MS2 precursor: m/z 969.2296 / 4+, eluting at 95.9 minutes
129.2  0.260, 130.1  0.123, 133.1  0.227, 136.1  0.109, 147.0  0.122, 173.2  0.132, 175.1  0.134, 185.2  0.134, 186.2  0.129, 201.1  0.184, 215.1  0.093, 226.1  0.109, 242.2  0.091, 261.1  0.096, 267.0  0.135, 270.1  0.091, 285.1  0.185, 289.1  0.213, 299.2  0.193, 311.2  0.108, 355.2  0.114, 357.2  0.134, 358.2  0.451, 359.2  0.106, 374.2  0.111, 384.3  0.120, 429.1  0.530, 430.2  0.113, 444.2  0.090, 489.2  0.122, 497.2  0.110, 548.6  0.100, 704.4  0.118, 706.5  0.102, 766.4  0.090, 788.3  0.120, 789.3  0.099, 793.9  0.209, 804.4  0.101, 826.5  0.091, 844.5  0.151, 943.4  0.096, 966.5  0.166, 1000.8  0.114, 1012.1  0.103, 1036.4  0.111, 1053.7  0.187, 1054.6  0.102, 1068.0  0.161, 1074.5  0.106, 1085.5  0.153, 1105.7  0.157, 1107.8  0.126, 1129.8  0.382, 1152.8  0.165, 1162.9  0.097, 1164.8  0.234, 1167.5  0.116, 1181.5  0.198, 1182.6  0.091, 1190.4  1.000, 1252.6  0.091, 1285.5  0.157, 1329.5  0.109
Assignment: AGC(cam)SLADSITAEELQAWKDDHPGAVVVSYVNTTAAVK
Match confidence: 90%
PTMs: carbamidomethylation on C3
Calculated monoisotopic mass: 3872.8891 Da
Error: +0.1 ppm
Matched intensity: 24%
Protein's organism: Mycolicibacterium smegmatis
Order taken from the database: A1-G2, S4-E13, L14-Q15, A16-W17, K18-V26, S28-V30, N31-K37
Fragment assignments: b2+ = 129.2, Imm-Y = 136.1, a3+ = 261.1, b3+ = 289.1, b4-H2O+ = 358.2, b4-H2O+ 13C = 359.2, y7+ = 704.4, b18++ or y9+ = 966.5, y20++ = 1036.4, y10+ = 1053.7, y10+ 13C = 1054.6, y11+ = 1152.8, y22++ = 1164.8, y24++ = 1285.5

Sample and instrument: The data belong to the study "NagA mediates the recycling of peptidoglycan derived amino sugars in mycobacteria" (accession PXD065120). The sample was obtained from Mycolicibacterium smegmatis. Sample conditions: material: whole cells; medium: Middlebrook 7H9; time: mid-exponential phase (OD600 0.8); genotype: wild type. The protease used was trypsin. Tandem mass spectra were obtained on Orbitrap Fusion. Fragment masses are of low resolution, good to about 0.5 m/z.